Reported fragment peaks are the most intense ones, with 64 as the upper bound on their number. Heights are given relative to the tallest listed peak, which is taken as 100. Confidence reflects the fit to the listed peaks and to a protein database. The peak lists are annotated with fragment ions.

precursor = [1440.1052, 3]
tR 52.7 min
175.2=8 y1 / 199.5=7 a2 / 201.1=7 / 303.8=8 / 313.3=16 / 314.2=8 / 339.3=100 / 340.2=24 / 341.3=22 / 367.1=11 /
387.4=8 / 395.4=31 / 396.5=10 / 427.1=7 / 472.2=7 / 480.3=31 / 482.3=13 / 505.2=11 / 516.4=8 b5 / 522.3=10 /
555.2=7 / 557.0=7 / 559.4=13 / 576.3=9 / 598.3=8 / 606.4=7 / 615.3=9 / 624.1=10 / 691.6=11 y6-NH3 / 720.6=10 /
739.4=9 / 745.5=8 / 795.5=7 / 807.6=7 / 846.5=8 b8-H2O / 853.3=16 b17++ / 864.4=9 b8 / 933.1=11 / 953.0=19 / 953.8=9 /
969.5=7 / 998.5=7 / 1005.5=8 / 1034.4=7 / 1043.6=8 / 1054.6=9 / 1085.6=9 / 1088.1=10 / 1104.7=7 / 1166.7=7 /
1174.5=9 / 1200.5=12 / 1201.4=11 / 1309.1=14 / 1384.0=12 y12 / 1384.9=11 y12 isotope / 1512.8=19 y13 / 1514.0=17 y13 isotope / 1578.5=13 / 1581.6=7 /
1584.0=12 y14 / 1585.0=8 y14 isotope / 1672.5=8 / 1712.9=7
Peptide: LISMAYGQIGMIQALGGFFTYFVILAENGFLPFHLLGIR
Match probability: 60%
Observed mass: 4317.294 Da

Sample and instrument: The sample under study is from Mus musculus. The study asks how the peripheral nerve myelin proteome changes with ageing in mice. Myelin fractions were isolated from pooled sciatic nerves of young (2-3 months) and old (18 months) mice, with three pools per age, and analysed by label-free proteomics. The proteins had been digested by trypsin. The spectra come from Orbitrap Fusion Lumos, and fragmentation was by HCD. Fragment m/z values are accurate only to about 0.5.